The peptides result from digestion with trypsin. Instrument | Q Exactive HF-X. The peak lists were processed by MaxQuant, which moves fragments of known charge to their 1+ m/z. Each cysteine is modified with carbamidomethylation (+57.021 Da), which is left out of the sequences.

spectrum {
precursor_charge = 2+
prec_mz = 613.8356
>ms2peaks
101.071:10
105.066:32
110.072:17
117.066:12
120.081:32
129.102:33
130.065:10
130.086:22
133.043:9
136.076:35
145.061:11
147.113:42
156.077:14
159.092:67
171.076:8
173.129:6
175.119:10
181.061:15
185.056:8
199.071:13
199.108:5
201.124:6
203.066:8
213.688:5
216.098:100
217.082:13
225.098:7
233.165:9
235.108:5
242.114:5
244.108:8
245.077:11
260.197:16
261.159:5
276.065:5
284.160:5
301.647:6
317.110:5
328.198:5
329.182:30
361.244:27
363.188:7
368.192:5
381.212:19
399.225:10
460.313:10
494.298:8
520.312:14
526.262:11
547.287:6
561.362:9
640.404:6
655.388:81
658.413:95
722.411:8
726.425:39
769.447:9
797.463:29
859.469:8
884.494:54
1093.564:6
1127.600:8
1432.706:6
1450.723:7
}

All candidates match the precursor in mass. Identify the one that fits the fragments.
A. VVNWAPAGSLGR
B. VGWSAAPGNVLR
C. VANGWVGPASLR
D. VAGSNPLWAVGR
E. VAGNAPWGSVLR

Chosen: B (VGWSAAPGNVLR). Looking at matched b and y ions, we get 3 for A, 7 for B, 2 for C, 3 for D and 2 for E.

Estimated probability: 99%
Fragment assignments:
| m/z | ion |
|---|---|
| 175.119 | y1 |
| 655.388 | y6 |
| 328.198 | y6++ |
| 726.425 | y7 |
| 797.463 | y8 |
| 884.494 | y9 |
| 1127.600 | y11 |
| 129.102 | a2 |
| 368.192 | internal PGNV |
| 159.092 | imm. W |